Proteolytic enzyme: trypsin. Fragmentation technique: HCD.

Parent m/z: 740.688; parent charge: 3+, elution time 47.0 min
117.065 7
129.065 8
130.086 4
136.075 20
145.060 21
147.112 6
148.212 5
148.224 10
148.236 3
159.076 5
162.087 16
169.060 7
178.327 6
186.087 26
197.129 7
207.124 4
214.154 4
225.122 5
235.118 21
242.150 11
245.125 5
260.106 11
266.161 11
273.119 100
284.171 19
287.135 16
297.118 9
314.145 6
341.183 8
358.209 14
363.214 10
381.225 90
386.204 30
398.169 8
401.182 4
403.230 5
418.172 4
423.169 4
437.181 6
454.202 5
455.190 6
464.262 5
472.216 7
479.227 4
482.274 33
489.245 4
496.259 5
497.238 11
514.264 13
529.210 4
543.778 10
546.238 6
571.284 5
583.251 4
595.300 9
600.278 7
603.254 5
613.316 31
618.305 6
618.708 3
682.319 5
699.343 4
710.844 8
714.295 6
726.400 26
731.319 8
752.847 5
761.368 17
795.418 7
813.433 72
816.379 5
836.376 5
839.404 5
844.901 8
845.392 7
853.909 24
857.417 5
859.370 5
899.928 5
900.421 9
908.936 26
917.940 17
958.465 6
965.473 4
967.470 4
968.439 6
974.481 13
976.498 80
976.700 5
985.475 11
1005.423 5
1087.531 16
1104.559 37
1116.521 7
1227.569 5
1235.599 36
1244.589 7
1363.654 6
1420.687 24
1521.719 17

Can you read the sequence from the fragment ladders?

A neutral mass of 2219.042 Da follows from the precursor at m/z 740.688 with charge 3+.

Series: y; read from: C-terminus; start: water plus a proton (19.018):
y1 147.112: +128.094 = K
y2 284.171: +137.059 = H
y3 381.225: +97.054 = P
y4 482.274: +101.049 = T
y5 613.316: +131.042 = M
y6 726.400: +113.084 = L/I
y7 813.433: +87.033 = S
y8 976.498: +163.065 = Y
y9 1104.559: +128.061 = Q
y10 1235.599: +131.040 = M
y11 1363.654: +128.055 = Q
y12 1420.687: +57.033 = G
y13 1521.719: +101.032 = T
What is left from the last y ion to MH+: 698.33 = a stretch that the mass alone does not identify

b series, reading in from the N-terminus, initial value a proton (1.007):
b2 145.060: +144.053 = possibly G + S
b3 273.119: +128.059 = Q
b4 386.204: +113.085 = L/I
b5 514.264: +128.060 = Q
b6 571.284: +57.020 = G
b7 699.343: +128.059 = Q
b9 857.417: +158.074 = possibly A + S, or G + T
b10 985.475: +128.058 = Q
b11 1116.521: +131.046 = M
b12 1244.589: +128.068 = Q

Combined: [144.053]QLQGQTGQMQYSLMTPHK. These steps give only the mass of each gap. L = Leu or Ile.

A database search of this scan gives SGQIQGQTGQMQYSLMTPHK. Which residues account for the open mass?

- SG: calculated 144.053, observed 144.053
The peptide's calculated mass is 2219.046 Da.

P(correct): 99%
Matched peaks: 117.065 [a2] | 130.086 [y1-NH3] | 136.075 [imm Y] | 145.060 [b2] | 147.112 [y1] | 159.076 [internal TG] | 186.087 [internal GQ] | 207.124 [internal PH-CO] | 214.154 [internal QI-CO] | 235.118 [internal PH] | 242.150 [internal QI] | 245.125 [a3] | 260.106 [internal QM] | 266.161 [y2-H2O] | 273.119 [b3] | 284.171 [y2] | 287.135 [internal GQT] | 314.145 [internal QGQ] | 358.209 [a4] | 363.214 [y3-H2O] | 381.225 [y3] | 386.204 [b4] | 423.169 [internal MQY] | 464.262 [y4-H2O] | 482.274 [y4] | 496.259 [b5-H2O] | 497.238 [b5-NH3] | 514.264 [b5] | 543.778 [y9-H2O++] | 571.284 [b6] | 595.300 [y5-H2O] | 613.316 [y5] | 618.305 [y10++] | 682.319 [y11++] | 699.343 [b7] | 710.844 [y12++] | 726.400 [y6] | 752.847 [y13-NH3++] | 761.368 [y13++] | 795.418 [y7-H2O] | 813.433 [y7] | 816.379 [y14-H2O++] | 839.404 [b9-H2O] | 844.901 [y15-H2O++] | 845.392 [y15-NH3++] | 853.909 [y15++] | 857.417 [b9] | 908.936 [y16-H2O++] | 917.940 [y16++] | 965.473 [y17-H2O++] | 967.470 [b10-H2O] | 968.439 [b10-NH3] | 974.481 [y17++] | 976.498 [y8] | 985.475 [b10] | 1087.531 [y9-NH3] | 1104.559 [y9] | 1116.521 [b11] | 1227.569 [b12-NH3] | 1235.599 [y10] | 1244.589 [b12] | 1363.654 [y11] | 1420.687 [y12] | 1521.719 [y13]